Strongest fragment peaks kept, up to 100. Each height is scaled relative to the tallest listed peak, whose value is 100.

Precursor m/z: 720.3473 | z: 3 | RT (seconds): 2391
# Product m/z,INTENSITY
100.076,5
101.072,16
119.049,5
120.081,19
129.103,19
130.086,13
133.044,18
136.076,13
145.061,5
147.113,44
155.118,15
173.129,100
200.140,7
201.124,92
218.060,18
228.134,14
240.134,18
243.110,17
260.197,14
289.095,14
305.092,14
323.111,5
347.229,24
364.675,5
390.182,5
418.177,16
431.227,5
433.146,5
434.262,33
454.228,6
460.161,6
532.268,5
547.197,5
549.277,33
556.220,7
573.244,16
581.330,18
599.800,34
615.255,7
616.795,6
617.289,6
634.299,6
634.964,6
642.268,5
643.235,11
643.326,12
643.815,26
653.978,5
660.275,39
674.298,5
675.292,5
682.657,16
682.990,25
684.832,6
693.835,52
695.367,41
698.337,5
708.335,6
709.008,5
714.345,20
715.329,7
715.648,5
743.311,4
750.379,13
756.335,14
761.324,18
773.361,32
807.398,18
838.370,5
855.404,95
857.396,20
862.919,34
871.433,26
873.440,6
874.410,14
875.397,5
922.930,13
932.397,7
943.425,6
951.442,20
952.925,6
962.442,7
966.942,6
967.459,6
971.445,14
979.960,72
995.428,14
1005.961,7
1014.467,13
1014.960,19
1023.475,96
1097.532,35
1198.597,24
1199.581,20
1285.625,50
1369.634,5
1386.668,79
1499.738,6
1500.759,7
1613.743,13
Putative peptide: LSGC(cam)QNITSTKC(cam)N(deam)FSSLKL - 90%
PTMs: carbamidomethylation on C4, carbamidomethylation on C12 and deamidation on N13
Calculated mass: 2158.0398 Da
Backbone bonds with an ion: 12 of 18
Residues whose order the peaks leave open: K11-L17
Peak labels:
120.081: imm F
173.129: a2
201.124: b2
228.134: int. NI
240.134: b3-H2O
260.197: y2
289.095: int. C(cam)Q
418.177: b4
433.146: int. SGC(cam)Q
549.277: y9 2+
599.800: y10 2+
642.268: b6-H2O
643.235: b6-NH3
643.326: y11 2+
660.275: b6
684.832: y12-H2O 2+
693.835: y12 2+
714.345: p-H2O 3+
750.379: y13 2+
756.335: b7-NH3
773.361: b7
807.398: y14 2+
857.396: b8-NH3
862.919: y15-NH3 2+
871.433: y15 2+
874.410: b8
943.425: b9-H2O
951.442: y16 2+
971.445: y17-NH3 2+
979.960: y17 2+
1005.961: b18-NH3 2+
1014.467: b18 2+
1014.960: y18-NH3 2+
1023.475: y18 2+
1097.532: y9
1198.597: y10
1285.625: y11
1369.634: y12-NH3
1386.668: y12
1499.738: y13

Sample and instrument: The origin of the sample is Homo sapiens. Experimental condition: strain: Jurkat; extract: K-GG peptide immunoprecipitation; method: SILAC triple labelling (light/medium/heavy), basic reversed-phase fractionation; fraction: basic reversed-phase fraction 2. Ions fragmented via HCD.